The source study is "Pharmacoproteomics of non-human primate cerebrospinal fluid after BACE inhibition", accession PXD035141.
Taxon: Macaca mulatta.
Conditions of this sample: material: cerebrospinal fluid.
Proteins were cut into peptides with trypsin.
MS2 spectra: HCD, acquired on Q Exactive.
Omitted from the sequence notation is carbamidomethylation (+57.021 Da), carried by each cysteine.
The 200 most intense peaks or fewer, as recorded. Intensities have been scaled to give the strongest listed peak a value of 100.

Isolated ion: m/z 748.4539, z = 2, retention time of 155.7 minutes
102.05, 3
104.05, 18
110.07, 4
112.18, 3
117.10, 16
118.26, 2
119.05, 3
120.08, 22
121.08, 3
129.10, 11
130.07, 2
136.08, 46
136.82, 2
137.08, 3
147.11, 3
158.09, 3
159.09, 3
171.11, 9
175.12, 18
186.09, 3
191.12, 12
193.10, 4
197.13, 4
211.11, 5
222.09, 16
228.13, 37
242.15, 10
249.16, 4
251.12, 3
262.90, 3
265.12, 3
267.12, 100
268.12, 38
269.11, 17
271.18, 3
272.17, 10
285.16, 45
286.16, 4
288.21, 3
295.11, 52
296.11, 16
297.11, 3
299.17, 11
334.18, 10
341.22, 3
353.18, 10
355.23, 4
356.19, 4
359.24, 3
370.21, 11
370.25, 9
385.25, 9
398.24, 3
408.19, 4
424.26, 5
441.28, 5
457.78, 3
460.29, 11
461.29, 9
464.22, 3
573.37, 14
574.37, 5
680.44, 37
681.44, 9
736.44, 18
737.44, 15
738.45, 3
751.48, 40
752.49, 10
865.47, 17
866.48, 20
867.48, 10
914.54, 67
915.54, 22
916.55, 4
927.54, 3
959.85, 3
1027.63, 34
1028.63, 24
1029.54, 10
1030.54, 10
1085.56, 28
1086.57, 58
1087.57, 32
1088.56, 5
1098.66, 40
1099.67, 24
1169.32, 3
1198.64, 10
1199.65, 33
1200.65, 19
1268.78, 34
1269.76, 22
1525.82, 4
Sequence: VQGLALYAPVVLPR
How sure: almost certain
Alternatives: n/a
Formula: C71H118N18O17; Precursor mass error: +0.7 ppm; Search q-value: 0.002; Source protein: Angiotensinogen (AGT, G7MFR4); Location: 224-237; Protein's organism: Macaca mulatta; Measured neutral mass: 1494.893 Da; Peptide ends: one end was not made by the enzyme; Stretches of unproven order: V1-Q2, P9-V11
What each peak is:
914.54,y8
136.08,Imm-Y
285.16,b3
1098.66,y10
751.48,y7
680.44,y6
228.13,b2
1027.63,y9
1268.78,y12
1099.67,y10 isotope
1028.63,y9 isotope
915.54,y8 isotope
175.12,y1
370.21,int. QGLA
299.17,int. QGL
242.15,int. GLA
272.17,y2
752.49,y7 isotope
385.25,y3
370.25,a4
211.11,b2-NH3
355.23,int. GLAL
286.16,b3 isotope
916.55,y8 2nd isotope
137.08,Imm-Y isotope
398.24,b4
158.09,y1-NH3
457.78,y8^2+